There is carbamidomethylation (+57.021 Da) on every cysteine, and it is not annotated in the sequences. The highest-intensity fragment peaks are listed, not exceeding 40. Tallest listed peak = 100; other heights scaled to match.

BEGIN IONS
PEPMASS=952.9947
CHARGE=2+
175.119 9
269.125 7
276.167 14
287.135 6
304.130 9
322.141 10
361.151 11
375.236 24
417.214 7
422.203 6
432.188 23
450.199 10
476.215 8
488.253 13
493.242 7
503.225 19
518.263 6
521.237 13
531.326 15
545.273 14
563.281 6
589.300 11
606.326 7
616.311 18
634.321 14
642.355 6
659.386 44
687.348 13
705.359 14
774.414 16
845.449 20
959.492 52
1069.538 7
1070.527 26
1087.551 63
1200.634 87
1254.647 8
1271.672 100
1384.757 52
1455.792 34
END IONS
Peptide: AGASYALALQNADQGVVTR
Probability correct: 99%
Other candidates: -
PTMs: none; Elemental formula: C81H133N25O28; Theoretical neutral mass: 1903.9752 Da; Error: -0.2 ppm; Explained intensity: 91%; Cleavages seen: 14 of 18; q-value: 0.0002; Protein: glutamate--tRNA ligase (SMACR_05130, A0A8S8ZMM9); Position in protein: 106-124; Organism: Sordaria macrospora; Precursor neutral mass: 1903.975 Da
Ion assignments: 175.12 -> y1, 276.17 -> y2, 375.24 -> y3, 531.33 -> y5, 659.39 -> y6, 774.41 -> y7, 845.45 -> y8, 959.49 -> y9, 1087.55 -> y10, 1200.63 -> y11, 1271.67 -> y12, 1384.76 -> y13, 1455.79 -> y14, 287.14 -> b4, 450.20 -> b5, 521.24 -> b6, 634.32 -> b7, 705.36 -> b8, 642.36 -> y6-17, 1069.54 -> y10-18, 1070.53 -> y10-17, 1254.65 -> y12-17, 269.13 -> b4-18, 432.19 -> b5-18, 503.23 -> b6-18, 616.31 -> b7-18, 687.35 -> b8-18, 422.20 -> a5, 493.24 -> a6, 606.33 -> a7, 304.13 -> internal ASY-18, 322.14 -> internal ASY

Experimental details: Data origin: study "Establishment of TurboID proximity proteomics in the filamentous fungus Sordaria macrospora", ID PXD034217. This sample is of Sordaria macrospora origin. Recorded for this sample: material: mycelium; medium: Sordaria Westergaard's medium with 50 nM biotin and 40 mg/L arginine; time: 4 days growth; treatment: biotin boost 10 µM, 30 min; extract: biotin affinity purification (Strep-Tactin). Digestion protease: trypsin. What were the spectra measured on? Q Exactive HF. These are deconvoluted peaks, so an ion of higher charge, the precursor included, can appear at its 1+ m/z.